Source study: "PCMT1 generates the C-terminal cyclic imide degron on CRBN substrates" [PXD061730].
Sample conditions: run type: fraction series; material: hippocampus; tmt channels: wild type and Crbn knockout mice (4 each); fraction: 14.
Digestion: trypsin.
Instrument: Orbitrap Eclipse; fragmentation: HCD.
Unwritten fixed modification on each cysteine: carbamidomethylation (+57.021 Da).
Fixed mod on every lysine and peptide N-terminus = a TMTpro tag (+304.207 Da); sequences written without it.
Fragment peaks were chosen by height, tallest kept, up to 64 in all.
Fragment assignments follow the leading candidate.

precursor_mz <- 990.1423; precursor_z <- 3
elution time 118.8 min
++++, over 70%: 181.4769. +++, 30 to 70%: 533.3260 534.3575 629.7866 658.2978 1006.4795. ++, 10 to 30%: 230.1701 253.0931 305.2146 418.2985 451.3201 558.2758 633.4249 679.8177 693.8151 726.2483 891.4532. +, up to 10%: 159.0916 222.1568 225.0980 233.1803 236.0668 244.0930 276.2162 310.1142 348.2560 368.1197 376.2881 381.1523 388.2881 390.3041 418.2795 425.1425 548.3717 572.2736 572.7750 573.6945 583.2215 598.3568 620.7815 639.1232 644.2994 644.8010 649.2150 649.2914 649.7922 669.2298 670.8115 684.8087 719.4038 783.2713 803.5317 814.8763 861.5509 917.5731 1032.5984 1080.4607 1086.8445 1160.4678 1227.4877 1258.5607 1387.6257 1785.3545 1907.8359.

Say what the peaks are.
[(451.3201, "y1"), (598.3568, "y2"), (418.2985, "b1"), (533.3260, "b2"), (719.4038, "b3"), (891.4532, "b5"), (1006.4795, "b6"), (572.2736, "b7^2+"), (1258.5607, "b8"), (629.7866, "b8^2+"), (658.2978, "b9^2+"), (693.8151, "b10^2+"), (814.8763, "b12^2+"), (534.3575, "y2-64"), (633.4249, "y3-64"), (803.5317, "y5-64"), (917.5731, "y7-64"), (1032.5984, "y8-64"), (620.7815, "b8-18^2+"), (649.2914, "b9-18^2+"), (684.8087, "b10-18^2+"), (390.3041, "a1"), (225.0980, "internal DH-28"), (244.0930, "internal DGA"), (253.0931, "internal DH"), (310.1142, "internal HDG"), (368.1197, "internal DDH"), (381.1523, "internal HDGA"), (425.1425, "internal GDDH"), (159.0916, "immonium W"), (305.2146, "whole tag"), (572.7750, "b7^2+ 13C")]

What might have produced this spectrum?
LDWGDDHDGALEEDDGGGLVM(ox)K (very strong)